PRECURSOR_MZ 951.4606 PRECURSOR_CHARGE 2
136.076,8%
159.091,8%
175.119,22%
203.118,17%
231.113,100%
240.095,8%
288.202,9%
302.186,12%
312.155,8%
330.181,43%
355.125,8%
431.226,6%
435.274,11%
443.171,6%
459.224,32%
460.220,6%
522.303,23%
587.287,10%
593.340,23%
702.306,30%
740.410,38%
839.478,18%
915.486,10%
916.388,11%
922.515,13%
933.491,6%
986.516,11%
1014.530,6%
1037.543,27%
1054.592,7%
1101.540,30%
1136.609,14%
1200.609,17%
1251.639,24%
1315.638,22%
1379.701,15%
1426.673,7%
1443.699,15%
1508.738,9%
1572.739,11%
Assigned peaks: 175.119 = y1, 203.118 = a2, 231.113 = b2, 288.202 = y2, 302.186 = a3, 330.181 = b3, 431.226 = a4, 435.274 = y3, 459.224 = b4, 522.303 = y4, 587.287 = b5, 593.340 = y5, 702.306 = b6, 740.410 = y6, 839.478 = y7, 922.515 = y8-CH4SO, 986.516 = y8, 1037.543 = y9-CH4SO, 1101.540 = y9, 1136.609 = y10-CH4SO, 1200.609 = y10, 1251.639 = y11-CH4SO, 1315.638 = y11, 1379.701 = y12-CH4SO, 1426.673 = y12-NH3, 1443.699 = y12, 1508.738 = y13-CH4SO, 1572.739 = y13
Leading candidate: [Delta:H(2)C(2)]-FGVEQDVDM[Oxidation]VFASFIR
Estimated confidence: probable
Other contenders: n/a
Calculated monoisotopic mass: 1900.9029 Da
Error: +2.0 ppm
Matched intensity: 87%
Bond coverage: 14 of 15
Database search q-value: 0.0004
Taxon: Mus musculus
Precursor neutral mass: 1900.907 Da
Residues whose order the peaks leave open: F1-G2

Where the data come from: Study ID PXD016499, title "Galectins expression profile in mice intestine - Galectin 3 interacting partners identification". Species: Mus musculus. The proteins were cleaved with trypsin. Tandem mass spectra were obtained by HCD.